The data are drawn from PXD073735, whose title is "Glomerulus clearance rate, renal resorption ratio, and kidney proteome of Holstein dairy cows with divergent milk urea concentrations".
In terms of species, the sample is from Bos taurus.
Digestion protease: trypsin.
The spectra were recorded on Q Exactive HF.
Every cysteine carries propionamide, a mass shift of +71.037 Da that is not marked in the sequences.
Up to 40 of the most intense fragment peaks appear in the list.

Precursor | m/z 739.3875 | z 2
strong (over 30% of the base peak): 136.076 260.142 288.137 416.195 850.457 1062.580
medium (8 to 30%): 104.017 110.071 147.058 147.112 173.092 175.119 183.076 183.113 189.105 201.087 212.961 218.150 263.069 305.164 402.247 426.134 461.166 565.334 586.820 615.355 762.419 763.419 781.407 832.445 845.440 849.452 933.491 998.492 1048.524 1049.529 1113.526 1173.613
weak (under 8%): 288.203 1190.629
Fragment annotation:
  147.058 a1
  147.112 y1
  218.150 y2
  260.142 a2
  288.137 b2
  416.195 b3
  565.334 y5
  586.820 y11-H2O++
  781.407 y7
  1062.580 y10
  1173.613 y11-NH3
  1190.629 y11
Proposed peptide: CLQPLASETFVAK
Confidence: 99%
Formula: C66H108N16O20S
Monoisotopic mass: 1476.7647 Da
Backbone bonds with an ion: 6 of 12
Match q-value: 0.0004
Precursor neutral mass: 1476.760 Da
Likely interfering peptide: EAYDM(+15.99)SFNVNLR, charge 2, m/z 737.83; its peaks: y1 175.119, b2 201.087, y2 288.203, y3 402.247, y5 615.355, y6 762.419, y7 849.452